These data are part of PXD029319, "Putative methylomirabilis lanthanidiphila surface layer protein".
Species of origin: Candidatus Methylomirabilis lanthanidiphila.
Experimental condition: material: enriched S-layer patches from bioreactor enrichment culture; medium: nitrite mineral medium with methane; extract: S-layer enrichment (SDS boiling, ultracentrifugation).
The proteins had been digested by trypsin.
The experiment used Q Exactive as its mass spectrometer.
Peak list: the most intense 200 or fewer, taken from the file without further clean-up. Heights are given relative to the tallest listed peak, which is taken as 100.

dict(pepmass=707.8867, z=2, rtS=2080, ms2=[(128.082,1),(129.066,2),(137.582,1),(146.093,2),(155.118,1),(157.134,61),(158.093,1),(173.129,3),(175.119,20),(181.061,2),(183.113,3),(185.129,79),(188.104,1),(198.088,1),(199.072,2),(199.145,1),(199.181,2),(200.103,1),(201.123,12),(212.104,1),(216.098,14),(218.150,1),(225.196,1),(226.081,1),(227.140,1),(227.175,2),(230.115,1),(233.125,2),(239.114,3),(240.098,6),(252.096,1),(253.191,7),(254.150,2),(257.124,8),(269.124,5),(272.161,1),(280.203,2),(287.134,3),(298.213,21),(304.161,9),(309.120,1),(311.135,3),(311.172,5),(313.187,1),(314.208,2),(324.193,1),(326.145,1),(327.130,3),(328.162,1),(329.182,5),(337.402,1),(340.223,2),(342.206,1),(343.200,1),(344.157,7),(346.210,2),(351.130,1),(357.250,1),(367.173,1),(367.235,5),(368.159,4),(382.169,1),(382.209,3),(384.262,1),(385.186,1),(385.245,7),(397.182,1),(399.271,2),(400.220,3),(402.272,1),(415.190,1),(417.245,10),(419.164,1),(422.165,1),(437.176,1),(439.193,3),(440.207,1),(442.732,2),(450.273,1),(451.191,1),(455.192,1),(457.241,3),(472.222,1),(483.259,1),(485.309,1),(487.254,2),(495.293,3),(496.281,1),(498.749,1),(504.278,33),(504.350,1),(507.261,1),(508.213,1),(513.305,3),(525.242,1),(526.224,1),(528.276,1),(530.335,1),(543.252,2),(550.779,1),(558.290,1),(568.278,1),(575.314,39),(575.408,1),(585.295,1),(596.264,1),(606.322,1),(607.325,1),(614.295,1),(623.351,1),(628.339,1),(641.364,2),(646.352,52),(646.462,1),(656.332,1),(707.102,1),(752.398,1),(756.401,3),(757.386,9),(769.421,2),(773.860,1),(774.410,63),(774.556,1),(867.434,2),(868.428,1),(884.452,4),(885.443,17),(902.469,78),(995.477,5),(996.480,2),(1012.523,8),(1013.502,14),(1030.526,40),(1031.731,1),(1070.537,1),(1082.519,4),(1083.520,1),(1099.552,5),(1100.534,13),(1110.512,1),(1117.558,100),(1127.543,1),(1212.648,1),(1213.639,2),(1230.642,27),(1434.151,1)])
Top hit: ALLSQQQAASLER
How sure: secure
Modified residues: none
Formula: C59H103N19O21
Calculated mass: 1413.7576 Da
Precursor error: +0.9 ppm
Explained intensity: 87%
Bond coverage: 11 of 12
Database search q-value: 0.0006
Order taken from the database: A1-L2
Marked peaks: 175.12 (y1), 304.16 (y2), 417.25 (y3), 504.28 (y4), 575.31 (y5), 646.35 (y6), 774.41 (y7), 902.47 (y8), 1030.53 (y9), 1117.56 (y10), 1230.64 (y11), 185.13 (b2), 298.21 (b3), 385.25 (b4), 513.31 (b5), 641.36 (b6), 769.42 (b7), 158.09 (y1-NH3), 287.13 (y2-NH3), 400.22 (y3-NH3), 487.25 (y4-NH3), 558.29 (y5-NH3), 628.34 (y6-H2O), 756.40 (y7-H2O), 757.39 (y7-NH3), 884.45 (y8-H2O), 885.44 (y8-NH3), 442.73 (y8-H2O++), 1012.52 (y9-H2O), 1013.50 (y9-NH3), 1099.55 (y10-H2O), 1100.53 (y10-NH3), 280.20 (b3-H2O), 367.24 (b4-H2O), 495.29 (b5-H2O), 496.28 (b5-NH3), 623.35 (b6-H2O), 752.40 (b7-NH3), 157.13 (a2), 357.25 (a4), 485.31 (a5), 173.13 (int LS-CO), 183.11 (int LS-H2O), 188.10 (int SQ-CO), 198.09 (int SQ-H2O), 199.18 (int LL-CO), 200.10 (int QA), 201.12 (int LS), 212.10 (int AAS-H2O), 216.10 (int SQ), 227.18 (int LL), 230.12 (int AAS), 254.15 (int ASL-H2O), 257.12 (int QQ), 272.16 (int ASL), 311.17 (int LSQ-H2O), 314.21 (int LLS), 326.15 (int SQQ-H2O), 328.16 (int QQA), 329.18 (int LSQ), 343.20 (int AASL), 344.16 (int SQQ), 385.19 (int QQQ), 457.24 (int LSQQ)